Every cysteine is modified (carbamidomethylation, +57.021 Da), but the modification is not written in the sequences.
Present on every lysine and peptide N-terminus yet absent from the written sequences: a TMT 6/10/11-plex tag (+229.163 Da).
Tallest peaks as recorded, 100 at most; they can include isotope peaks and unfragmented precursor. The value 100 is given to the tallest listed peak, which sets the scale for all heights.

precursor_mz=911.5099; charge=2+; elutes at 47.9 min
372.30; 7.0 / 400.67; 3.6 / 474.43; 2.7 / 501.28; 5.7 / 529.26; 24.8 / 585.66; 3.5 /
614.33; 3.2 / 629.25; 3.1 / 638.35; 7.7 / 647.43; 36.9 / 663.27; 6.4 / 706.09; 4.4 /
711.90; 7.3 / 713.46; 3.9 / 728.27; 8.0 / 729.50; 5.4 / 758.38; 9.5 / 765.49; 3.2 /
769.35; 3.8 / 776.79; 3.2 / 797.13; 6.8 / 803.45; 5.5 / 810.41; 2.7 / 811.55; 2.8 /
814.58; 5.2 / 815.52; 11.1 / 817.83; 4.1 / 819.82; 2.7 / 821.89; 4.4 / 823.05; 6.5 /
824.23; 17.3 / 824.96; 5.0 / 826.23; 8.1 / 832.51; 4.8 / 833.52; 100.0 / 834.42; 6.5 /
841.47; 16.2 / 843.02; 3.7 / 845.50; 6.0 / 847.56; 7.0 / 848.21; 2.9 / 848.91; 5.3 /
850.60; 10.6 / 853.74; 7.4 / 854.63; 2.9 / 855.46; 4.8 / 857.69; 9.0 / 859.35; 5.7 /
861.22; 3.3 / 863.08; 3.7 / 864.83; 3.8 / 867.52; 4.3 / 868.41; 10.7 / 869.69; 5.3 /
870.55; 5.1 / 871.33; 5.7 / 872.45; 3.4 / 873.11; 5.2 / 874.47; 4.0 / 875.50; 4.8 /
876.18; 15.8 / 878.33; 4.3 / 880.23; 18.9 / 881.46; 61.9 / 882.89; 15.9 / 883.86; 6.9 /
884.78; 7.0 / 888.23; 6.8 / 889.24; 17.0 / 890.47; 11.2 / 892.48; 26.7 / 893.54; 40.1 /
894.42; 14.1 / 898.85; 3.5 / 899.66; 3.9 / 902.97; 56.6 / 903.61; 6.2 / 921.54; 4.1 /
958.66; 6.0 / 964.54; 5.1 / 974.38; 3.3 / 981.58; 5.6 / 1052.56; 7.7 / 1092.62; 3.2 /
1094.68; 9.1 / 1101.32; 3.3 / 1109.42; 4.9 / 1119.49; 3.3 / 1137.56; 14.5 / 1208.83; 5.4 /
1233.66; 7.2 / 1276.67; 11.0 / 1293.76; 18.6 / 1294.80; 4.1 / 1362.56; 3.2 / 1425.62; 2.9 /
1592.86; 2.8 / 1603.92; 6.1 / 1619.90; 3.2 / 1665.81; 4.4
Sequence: GLEPSGAPRPNLTQR
Probability correct: 0.99
Other candidates: none found
Calculated monoisotopic mass: 1821.0060 Da
Explained intensity: 24%
Bonds covered: 5 of 14
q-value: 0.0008
Source protein: Protein FAM83H (FAM83H, Q6ZRV2)
Location: 533-547
Measured neutral mass: 1821.005 Da
Order not shown by the fragments: G1-E3, P4-S5, P8-R9, P10-R15
Peak labels: 372.30 [a2]; 501.28 [a3]; 529.26 [b3]; 614.33 [y5-NH3]; 647.43 [y12^2+]; 713.46 [b5]; 841.47 [b7]; 867.52 [y7-NH3]; 902.97 [precursor-H2O^2+]; 964.54 [y8-NH3]; 981.58 [y8]; 1052.56 [y9]; 1092.62 [y10-NH3]; 1094.68 [b9]; 1276.67 [y12-NH3]; 1293.76 [y12]; 1294.80 [y12 13C]

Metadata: Taxonomy: Homo sapiens. The sample: fraction: 18. Cleaved with trypsin. The measurements used Orbitrap Fusion Lumos as the mass spectrometer and CID for fragmentation. Expect fragment mass errors of up to 0.5 m/z.